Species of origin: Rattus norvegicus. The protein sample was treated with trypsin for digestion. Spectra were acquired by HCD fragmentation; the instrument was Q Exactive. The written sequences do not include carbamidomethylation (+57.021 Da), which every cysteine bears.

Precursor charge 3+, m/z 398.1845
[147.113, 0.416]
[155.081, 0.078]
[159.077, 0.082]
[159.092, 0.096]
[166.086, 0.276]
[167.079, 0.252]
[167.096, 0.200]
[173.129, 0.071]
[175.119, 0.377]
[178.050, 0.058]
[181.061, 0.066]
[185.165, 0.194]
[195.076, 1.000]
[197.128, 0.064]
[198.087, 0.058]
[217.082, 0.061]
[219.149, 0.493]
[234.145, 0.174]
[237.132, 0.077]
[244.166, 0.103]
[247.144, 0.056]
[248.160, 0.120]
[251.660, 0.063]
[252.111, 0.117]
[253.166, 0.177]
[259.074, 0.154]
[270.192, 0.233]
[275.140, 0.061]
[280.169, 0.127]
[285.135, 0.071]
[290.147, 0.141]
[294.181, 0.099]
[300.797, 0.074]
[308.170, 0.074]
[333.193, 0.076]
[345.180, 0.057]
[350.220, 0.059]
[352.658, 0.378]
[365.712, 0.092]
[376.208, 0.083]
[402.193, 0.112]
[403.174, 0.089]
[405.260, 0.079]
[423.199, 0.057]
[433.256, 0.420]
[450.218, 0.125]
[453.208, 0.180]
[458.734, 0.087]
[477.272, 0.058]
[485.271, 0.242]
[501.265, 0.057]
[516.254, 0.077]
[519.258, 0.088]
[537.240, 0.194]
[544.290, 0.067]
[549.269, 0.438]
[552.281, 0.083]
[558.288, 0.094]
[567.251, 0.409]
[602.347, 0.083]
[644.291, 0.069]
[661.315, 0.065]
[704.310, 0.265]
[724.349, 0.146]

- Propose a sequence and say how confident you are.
  EM[+15.9949]IVHNYDR
Est. probability: 99%

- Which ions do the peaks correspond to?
  175.119 -> y(1)+ | 290.147 -> y(2)+ | 453.208 -> y(3)+ | 567.251 -> y(4)+ | 704.310 -> y(5)+ | 352.658 -> y(5)++ | 402.193 -> y(6)++ | 458.734 -> y(7)++ | 450.218 -> y(7)-NH3++ | 259.074 -> b(2)-H2O+ | 350.220 -> internal IVH

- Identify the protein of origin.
  Microsomal triglyceride transfer protein large subunit (Mttp, D4A1W8), residues 599 to 607.